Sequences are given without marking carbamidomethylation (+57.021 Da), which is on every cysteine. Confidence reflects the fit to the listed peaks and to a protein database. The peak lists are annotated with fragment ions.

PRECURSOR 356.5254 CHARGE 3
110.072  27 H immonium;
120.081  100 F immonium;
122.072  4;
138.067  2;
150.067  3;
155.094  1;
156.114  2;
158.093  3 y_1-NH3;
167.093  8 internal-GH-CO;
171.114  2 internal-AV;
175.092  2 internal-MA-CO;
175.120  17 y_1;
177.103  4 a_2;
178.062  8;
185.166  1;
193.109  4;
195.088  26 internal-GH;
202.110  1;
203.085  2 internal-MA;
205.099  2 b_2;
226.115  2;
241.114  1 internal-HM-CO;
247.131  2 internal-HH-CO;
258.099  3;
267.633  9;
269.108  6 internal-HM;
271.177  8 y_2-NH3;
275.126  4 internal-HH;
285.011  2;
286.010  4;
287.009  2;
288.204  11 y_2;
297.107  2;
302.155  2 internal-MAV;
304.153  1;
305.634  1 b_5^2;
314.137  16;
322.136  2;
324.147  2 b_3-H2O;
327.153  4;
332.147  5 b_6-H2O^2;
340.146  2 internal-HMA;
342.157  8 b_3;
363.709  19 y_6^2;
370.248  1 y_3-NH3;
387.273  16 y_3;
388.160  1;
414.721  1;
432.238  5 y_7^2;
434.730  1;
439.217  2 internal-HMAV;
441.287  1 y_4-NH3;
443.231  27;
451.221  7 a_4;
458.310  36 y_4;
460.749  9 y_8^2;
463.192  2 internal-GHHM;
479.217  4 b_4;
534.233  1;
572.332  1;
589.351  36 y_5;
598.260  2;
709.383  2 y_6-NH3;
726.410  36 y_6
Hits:
1. FGHHMAVLR 0.99
Chemical formula: C48H74N16O10S | Monoisotopic mass: 1066.5495 Da | Intensity explained: 80% | From protein: Kelch-like protein 34 (KLHL34, Q8N239) | Neutral mass: 1066.554 Da

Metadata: The sample material stems from Homo sapiens. The protein sample was treated with trypsin for digestion. Acquired with HCD fragmentation.